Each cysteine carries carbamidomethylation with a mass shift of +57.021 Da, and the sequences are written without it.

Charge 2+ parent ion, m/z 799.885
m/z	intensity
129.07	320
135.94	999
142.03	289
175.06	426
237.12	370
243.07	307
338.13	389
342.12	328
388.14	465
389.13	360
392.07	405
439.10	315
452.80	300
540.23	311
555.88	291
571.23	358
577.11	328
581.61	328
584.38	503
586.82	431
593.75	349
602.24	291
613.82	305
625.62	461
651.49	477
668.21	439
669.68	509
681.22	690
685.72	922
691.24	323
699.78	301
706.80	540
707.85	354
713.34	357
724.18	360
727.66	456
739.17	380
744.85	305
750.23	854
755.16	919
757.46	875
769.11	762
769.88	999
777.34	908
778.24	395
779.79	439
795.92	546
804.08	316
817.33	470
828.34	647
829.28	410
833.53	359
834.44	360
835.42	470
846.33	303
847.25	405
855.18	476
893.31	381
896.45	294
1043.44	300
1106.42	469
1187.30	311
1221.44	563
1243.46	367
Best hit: LTYDDVDEM[Oxidation]LQLK (90%)
Modified residues: oxidation on M9
Chemical formula: C69H111N15O26S
Intensity explained: 15%
Backbone bonds with an ion: 4 of 12
Measured neutral mass: 1597.755 Da
Stretches of unproven order: L1-Y3, D5-D7, E8-L10, Q11-K13
Fragment assignments:
  135.94 immonium Y
  777.34 y6
  1221.44 y10
  1106.42 y9
  388.14 y3
  778.24 y6 M+1
  129.07 y1-H2O
  602.24 y10-H2O++

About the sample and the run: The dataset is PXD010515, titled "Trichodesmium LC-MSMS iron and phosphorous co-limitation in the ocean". Species of origin: Trichodesmium erythraeum IMS101. The sample: strain: IMS101. Protein cleavage by trypsin. Spectrometer: Orbitrap Fusion. Fragment tolerance: 0.5 m/z.